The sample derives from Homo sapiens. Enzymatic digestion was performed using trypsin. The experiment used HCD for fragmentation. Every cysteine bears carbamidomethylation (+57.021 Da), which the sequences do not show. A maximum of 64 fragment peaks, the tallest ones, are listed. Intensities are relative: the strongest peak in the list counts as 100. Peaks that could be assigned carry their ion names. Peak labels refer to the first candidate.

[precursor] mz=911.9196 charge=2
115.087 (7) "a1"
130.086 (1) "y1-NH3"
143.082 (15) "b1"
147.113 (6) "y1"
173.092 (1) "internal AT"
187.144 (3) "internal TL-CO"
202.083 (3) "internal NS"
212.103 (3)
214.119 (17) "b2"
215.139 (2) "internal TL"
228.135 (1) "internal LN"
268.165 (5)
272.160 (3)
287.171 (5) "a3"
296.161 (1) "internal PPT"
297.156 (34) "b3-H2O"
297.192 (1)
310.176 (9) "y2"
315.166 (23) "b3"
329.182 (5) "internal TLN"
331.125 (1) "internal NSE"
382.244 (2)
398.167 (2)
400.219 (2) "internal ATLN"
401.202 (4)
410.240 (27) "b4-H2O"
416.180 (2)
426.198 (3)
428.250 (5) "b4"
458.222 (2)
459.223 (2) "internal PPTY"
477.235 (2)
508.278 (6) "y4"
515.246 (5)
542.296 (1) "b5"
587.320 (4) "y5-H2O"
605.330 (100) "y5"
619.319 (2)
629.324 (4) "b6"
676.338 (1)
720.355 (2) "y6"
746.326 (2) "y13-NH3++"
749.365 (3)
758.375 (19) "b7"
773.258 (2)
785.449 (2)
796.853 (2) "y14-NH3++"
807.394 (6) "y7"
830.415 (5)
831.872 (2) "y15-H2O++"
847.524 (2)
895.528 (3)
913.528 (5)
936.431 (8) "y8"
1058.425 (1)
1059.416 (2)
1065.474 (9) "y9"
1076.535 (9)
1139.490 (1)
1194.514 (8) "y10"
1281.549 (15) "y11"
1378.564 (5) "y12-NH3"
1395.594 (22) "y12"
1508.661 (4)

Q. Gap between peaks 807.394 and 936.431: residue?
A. gap=129.037; residue=glutamate (E); residue mass=129.043

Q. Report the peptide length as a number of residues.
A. 16 amino acid residues.

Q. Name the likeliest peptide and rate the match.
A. (+43.01)-VATLNSEEESDPPTYK
Chance of being right: 0.99

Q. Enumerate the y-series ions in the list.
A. y1, y2, y4, y5, y6, y7, y8, y9, y10, y11 and y12.